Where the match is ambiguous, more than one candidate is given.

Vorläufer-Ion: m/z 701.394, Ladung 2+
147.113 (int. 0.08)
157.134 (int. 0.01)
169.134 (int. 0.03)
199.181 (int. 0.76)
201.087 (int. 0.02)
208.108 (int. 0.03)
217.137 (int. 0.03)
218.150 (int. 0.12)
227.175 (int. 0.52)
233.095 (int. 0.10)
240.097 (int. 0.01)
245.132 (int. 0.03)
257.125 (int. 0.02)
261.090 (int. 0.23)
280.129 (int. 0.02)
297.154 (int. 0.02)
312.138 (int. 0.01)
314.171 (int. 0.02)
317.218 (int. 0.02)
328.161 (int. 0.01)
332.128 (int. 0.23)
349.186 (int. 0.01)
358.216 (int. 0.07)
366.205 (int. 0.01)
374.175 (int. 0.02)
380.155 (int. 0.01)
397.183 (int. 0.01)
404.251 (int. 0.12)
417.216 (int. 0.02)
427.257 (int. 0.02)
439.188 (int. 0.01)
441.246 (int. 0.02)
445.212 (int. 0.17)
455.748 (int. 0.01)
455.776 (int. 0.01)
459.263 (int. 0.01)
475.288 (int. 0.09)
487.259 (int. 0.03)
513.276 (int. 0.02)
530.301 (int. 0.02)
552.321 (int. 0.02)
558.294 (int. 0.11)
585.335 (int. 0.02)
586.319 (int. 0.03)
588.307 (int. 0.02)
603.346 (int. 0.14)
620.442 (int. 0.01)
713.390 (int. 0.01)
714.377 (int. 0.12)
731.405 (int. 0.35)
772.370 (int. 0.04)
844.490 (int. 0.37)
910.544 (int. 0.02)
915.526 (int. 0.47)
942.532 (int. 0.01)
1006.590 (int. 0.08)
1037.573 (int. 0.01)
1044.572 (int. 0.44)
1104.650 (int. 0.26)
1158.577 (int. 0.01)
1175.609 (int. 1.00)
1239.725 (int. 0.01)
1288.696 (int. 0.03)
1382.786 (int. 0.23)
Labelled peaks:
147.113,y1
218.150,y2
317.218,y3
404.251,y4
475.288,y5
603.346,y6
731.405,y7
366.205,y7++
844.490,y8
915.526,y9
1044.572,y10
1175.609,y11
588.307,y11++
1288.696,y12
227.175,b2
358.216,b3
487.259,b4
558.294,b5
585.335,y6-H2O
586.319,y6-NH3
713.390,y7-H2O
714.377,y7-NH3
1158.577,y11-NH3
199.181,a2
459.263,a4
530.301,a5
201.087,internal-EA
217.137,internal-IM-CO
233.095,internal-ME-CO
245.132,internal-IM
257.125,internal-QQ
261.090,internal-ME
314.171,internal-EAI
328.161,internal-QQA
332.128,internal-MEA
374.175,internal-IME
441.246,internal-AIQQ
445.212,internal-IMEA
Peptide: IIMEAIQQASVAK [high, 99%]
Mods: none; Elemental formula: C61H108N16O19S; Share of listed intensity explained: 86%; Bonds covered: 12 of 12; Species: Mus musculus; Measured neutral mass: 1400.773 Da

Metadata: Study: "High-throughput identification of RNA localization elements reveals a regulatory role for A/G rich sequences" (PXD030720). Source organism: Mus musculus. Sample conditions: material: RNA pull-down eluate from differentiated neuronal cell lysate; extract: desthiobiotinylated RNA affinity purification. Enzymatic digestion was performed using trypsin. For these measurements the instrument was Q Exactive HF. These are deconvoluted peaks, so an ion of higher charge, the precursor included, can appear at its 1+ m/z.